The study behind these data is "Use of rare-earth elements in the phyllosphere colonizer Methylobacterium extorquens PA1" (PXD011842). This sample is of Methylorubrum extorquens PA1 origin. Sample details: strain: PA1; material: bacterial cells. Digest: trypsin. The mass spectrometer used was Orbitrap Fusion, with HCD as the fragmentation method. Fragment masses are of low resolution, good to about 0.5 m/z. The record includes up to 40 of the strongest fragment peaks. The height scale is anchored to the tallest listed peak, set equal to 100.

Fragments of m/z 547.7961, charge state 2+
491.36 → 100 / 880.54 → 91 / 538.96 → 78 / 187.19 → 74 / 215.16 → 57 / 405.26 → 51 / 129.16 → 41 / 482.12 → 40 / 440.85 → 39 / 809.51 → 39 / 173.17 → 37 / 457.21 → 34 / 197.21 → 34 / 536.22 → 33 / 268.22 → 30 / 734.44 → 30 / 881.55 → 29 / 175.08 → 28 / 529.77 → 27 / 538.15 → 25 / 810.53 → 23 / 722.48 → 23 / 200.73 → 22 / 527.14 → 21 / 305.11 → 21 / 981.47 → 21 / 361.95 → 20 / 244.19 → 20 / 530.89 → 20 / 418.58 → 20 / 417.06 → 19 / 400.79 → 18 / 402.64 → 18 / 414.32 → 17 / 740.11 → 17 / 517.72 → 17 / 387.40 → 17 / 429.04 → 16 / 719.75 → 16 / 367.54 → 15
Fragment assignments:
536.22	y(4)
722.48	y(6)
361.95	y(6)++
809.51	y(7)
405.26	y(7)++
880.54	y(8)
440.85	y(8)++
981.47	y(9)
491.36	y(9)++
215.16	b(2)
129.16	y(1)-H2O
244.19	y(2)-NH3
197.21	b(2)-H2O
268.22	b(3)-H2O
187.19	a(2)
538.96	p-H2O++
810.53	y(7) isotope
881.55	y(8) isotope
Ranked matches:
#1 ITASADKFNK - high, 99%
Chemical formula: C48H79N13O16
Monoisotopic mass: 1093.5768 Da
Precursor error: +0.8 ppm
Explained intensity: 62%
Cleavages seen: 5 of 9
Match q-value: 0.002
Taxon: Methylorubrum extorquens
Precursor neutral mass: 1093.578 Da